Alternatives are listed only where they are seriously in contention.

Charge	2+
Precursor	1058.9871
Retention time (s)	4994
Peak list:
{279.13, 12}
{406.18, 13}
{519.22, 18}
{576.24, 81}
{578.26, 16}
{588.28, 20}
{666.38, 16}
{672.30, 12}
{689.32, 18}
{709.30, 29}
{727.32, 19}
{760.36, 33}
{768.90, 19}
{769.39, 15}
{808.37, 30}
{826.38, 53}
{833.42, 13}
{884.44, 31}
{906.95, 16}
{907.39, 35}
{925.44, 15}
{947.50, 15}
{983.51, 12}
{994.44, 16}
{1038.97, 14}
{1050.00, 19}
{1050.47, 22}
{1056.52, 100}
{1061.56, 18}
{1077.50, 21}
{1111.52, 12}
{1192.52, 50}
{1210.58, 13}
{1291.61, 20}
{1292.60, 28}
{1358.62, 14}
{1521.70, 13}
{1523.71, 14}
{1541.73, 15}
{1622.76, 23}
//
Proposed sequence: EFFATMVVDAVM(ox)AIGNDDR (very high, 99%)
Formula: C91H141N23O31S2
Calculated mass: 2115.9605 Da
Error: -0.4 ppm
Intensity explained: 62%
Cleavages seen: 12 of 18
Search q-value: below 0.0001
Taxon: Arabidopsis thaliana
Order not shown by the fragments: E1-A4, N16-R19
Fragment ions:
ion	m/z
b3-18	406.18
y4	519.22
y5	576.24
b5-18	578.26
y6-17	672.30
y6	689.32
b6-18	709.30
b6	727.32
y7	760.36
b7-18	808.37
b7	826.38
y8	907.39
b8	925.44
p-18(2+)	1050.00
p-17(2+)	1050.47
y10	1077.50
b10	1111.52
y11	1192.52
b11	1210.58
y12	1291.61
y14	1521.70
b14-18	1523.71
b14	1541.73
y15	1622.76

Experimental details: Sample origin: Arabidopsis thaliana. The sample: extract: IgG bead affinity purification, in-gel tryptic digest. Enzyme used for proteolysis: trypsin. The mass spectrometer was maXis.